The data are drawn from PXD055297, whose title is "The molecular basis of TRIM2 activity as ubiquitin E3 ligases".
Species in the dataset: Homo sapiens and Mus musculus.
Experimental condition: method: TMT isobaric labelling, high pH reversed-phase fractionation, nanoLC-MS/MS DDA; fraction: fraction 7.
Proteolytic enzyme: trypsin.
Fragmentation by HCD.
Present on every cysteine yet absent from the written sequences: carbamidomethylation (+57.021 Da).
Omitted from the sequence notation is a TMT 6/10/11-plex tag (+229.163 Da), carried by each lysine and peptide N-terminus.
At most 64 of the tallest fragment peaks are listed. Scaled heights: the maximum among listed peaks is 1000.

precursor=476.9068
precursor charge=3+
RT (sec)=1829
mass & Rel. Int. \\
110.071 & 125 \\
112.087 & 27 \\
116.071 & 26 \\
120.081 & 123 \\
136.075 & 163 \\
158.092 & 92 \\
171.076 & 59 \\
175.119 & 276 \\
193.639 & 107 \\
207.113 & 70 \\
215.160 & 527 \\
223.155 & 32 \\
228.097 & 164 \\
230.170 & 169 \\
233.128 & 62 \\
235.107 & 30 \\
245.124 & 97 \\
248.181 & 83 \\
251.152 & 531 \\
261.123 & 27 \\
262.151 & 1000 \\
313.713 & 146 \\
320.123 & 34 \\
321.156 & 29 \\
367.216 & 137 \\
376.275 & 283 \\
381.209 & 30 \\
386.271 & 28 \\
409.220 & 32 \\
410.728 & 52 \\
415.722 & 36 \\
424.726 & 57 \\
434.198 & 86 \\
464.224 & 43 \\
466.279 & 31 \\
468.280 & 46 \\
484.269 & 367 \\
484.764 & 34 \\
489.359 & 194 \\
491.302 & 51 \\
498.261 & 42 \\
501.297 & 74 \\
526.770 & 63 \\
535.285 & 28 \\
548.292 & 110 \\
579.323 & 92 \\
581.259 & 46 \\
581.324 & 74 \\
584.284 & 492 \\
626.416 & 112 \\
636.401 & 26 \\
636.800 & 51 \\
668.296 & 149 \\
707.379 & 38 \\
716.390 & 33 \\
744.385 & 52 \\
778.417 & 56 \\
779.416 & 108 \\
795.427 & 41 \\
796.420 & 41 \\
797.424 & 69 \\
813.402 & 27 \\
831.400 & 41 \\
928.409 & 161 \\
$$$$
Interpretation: RDPYSFGDSR, probability 99%
Mods: only the fixed ones
Explained intensity: 60%
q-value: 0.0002
Measured neutral mass: 1427.699 Da
Order taken from the database: P3-Y4
Interpreted peaks:
| m/z | ion |
|---|---|
| 112.087 | R-NH3 immonium |
| 120.081 | F immonium |
| 136.075 | Y immonium |
| 158.092 | y1-NH3 |
| 175.119 | y1 |
| 193.639 | b1^2 |
| 207.113 | int. SF-CO |
| 230.170 | tag ion |
| 233.128 | int. PY-CO |
| 235.107 | int. SF |
| 245.124 | y2-NH3 |
| 251.152 | b2^2 |
| 261.123 | int. PY |
| 262.151 | y2 |
| 320.123 | int. FGD |
| 381.209 | b4^2 |
| 386.271 | b1 |
| 415.722 | b5-H2O^2 |
| 424.726 | b5^2 |
| 434.198 | y4 |
| 484.269 | b2-NH3 |
| 498.261 | b6^2 |
| 501.297 | b2 |
| 526.770 | b7^2 |
| 581.324 | b3-NH3 |
| 584.284 | b8^2 |
| 668.296 | y6 |
| 744.385 | b4-NH3 |
| 928.409 | y8 |